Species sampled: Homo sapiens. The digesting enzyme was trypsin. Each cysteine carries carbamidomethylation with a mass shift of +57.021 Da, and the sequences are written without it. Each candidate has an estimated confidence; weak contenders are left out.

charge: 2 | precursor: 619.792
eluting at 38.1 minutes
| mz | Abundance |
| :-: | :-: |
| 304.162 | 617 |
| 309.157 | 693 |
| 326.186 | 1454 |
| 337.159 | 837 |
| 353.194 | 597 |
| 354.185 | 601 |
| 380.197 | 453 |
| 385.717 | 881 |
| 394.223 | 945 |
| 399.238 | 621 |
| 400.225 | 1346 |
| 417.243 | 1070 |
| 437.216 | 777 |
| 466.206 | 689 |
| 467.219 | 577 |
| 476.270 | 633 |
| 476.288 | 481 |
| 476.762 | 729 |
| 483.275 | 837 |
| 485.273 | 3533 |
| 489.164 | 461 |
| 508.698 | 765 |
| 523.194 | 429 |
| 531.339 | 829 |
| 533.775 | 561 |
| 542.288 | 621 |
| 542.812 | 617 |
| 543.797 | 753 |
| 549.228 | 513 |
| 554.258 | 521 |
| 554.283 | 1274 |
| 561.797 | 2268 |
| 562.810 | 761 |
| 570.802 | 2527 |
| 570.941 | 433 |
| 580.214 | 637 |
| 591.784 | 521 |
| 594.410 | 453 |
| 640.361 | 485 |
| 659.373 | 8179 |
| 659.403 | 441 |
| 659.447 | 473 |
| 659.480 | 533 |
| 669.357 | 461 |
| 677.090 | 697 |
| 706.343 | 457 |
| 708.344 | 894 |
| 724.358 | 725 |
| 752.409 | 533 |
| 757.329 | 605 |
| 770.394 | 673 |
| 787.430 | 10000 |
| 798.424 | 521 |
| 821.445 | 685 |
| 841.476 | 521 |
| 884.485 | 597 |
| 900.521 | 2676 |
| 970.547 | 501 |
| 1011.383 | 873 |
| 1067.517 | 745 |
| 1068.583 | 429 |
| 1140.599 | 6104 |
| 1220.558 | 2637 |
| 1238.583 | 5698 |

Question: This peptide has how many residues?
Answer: 10 amino acid residues.

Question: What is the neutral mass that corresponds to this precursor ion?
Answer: Subtract 1.00728 from the m/z and multiply the result by 2: 1237.569 Da.

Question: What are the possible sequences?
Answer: GNS[Phospho]LQEILER
Probability correct: 99%

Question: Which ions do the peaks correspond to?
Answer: 304.162 = y2, 394.223 = y6^2, 399.238 = y3-H2O, 400.225 = y3-NH3, 417.243 = y3, 485.273 = y8-H3PO4^2, 523.194 = int(NS[Phospho]LQ), 542.288 = y9-H3PO4^2, 570.802 = precursor-H3PO4^2, 580.214 = b5, 659.373 = y5, 724.358 = b7-H3PO4, 770.394 = y6-NH3, 787.430 = y6, 900.521 = y7, 1067.517 = y8, 1238.583 = precursor

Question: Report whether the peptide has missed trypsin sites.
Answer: The peptide contains none.

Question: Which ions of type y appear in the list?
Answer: y2, y3, y5, y6, y7 and y8.